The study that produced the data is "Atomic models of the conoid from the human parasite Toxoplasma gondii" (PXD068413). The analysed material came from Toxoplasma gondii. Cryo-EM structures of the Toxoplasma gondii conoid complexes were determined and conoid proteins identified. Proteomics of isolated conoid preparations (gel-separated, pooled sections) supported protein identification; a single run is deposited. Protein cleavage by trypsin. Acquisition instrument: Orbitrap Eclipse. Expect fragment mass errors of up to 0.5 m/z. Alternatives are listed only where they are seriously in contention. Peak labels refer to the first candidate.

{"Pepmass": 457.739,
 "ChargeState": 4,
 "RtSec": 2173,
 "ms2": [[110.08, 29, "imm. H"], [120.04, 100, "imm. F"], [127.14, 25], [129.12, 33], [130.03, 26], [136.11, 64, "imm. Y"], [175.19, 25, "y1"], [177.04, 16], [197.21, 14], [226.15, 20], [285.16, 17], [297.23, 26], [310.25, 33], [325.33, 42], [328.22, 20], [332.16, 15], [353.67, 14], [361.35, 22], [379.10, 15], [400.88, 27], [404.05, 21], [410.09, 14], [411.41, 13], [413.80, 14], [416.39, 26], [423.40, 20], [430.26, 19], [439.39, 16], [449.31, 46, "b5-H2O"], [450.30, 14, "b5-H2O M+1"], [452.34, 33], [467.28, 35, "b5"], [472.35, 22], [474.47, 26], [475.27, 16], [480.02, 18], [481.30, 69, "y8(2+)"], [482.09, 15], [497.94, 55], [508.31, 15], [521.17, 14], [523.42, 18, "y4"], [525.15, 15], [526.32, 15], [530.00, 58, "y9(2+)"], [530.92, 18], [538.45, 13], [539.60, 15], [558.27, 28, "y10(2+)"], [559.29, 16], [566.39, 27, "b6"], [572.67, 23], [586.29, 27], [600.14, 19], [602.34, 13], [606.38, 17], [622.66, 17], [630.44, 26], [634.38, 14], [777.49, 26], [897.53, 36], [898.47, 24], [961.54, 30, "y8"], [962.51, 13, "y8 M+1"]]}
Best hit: KLPAGVFGPPGHM(ox)NYAR
ID confidence: 99%
Not ruled out: n/a
Bond coverage: 7 of 16
Protein match: Uncharacterized protein (TGME49_214880, S8GDJ8)
Measured neutral mass: 1826.927 Da
Order not shown by the fragments: K1-G5, P10-M13, N14-A16